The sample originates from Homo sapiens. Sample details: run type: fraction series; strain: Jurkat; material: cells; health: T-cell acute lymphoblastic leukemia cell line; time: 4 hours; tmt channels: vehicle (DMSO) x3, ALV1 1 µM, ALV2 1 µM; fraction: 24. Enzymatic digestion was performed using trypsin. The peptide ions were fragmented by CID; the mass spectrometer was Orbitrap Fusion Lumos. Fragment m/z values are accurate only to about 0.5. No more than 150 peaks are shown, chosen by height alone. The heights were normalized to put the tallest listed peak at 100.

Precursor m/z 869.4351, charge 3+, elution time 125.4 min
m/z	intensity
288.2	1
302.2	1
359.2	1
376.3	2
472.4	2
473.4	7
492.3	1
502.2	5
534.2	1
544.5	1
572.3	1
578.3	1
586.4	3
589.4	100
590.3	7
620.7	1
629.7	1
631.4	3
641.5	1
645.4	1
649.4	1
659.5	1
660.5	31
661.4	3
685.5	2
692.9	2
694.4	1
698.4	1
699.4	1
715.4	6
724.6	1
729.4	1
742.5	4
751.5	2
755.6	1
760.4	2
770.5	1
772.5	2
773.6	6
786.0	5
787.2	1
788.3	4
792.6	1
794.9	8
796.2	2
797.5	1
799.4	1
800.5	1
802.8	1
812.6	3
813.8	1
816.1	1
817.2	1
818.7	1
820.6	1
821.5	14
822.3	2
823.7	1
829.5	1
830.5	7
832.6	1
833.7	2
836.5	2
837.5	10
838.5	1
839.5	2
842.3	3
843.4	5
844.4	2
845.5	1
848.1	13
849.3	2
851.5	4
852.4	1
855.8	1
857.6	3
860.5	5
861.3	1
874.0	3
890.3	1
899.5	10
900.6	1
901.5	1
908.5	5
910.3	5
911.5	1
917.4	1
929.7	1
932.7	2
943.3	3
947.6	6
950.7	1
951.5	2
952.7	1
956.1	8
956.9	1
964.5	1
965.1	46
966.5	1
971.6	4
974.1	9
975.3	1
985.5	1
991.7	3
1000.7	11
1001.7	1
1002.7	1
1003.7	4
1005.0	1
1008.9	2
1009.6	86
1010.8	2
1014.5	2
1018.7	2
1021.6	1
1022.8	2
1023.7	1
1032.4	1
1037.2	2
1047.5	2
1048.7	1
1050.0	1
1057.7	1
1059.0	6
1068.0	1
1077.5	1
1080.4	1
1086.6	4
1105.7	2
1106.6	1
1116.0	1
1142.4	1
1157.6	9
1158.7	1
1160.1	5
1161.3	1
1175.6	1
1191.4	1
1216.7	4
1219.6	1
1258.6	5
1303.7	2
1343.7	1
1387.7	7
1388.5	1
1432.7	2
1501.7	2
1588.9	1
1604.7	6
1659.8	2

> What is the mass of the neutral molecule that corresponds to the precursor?
Using (m/z − 1.00728) × 3, the mass is 2605.283 Da.

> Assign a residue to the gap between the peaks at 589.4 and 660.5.
Taking the difference yields 71.1, in agreement with alanine (A), residue mass 71.0.

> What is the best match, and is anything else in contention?
1) [TMT6plex]-ENIEGAQDATENSASSLAPGFIR (99%)

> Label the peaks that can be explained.
- b2, 473.4
- b3, 586.4
- y5, 589.4
- y5 13C, 590.3
- y6, 660.5
- y6 13C, 661.4
- b11-H2O++, 685.5
- b4, 715.4
- b12-H2O++, 742.5
- b5, 772.5
- y7, 773.6
- b13-H2O++, 786.0
- b13++, 794.9
- b14-H2O++, 821.5
- b14++, 830.5
- b6, 843.4
- b6 13C, 844.4
- y8, 860.5
- y8 13C, 861.3
- b16-H2O++, 908.5
- y9, 947.6
- b17-H2O++, 965.1
- b7, 971.6
- b17++, 974.1
- b18-H2O++ or y10-H2O, 1000.7
- b18++, 1009.6
- b8, 1086.6
- y11, 1105.7
- y11 13C, 1106.6
- b9, 1157.6
- b9 13C, 1158.7
- b21++, 1160.1
- b22++, 1216.7
- b10, 1258.6
- b11, 1387.7
- b11 13C, 1388.5

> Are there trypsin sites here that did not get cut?
Missed cleavages: none.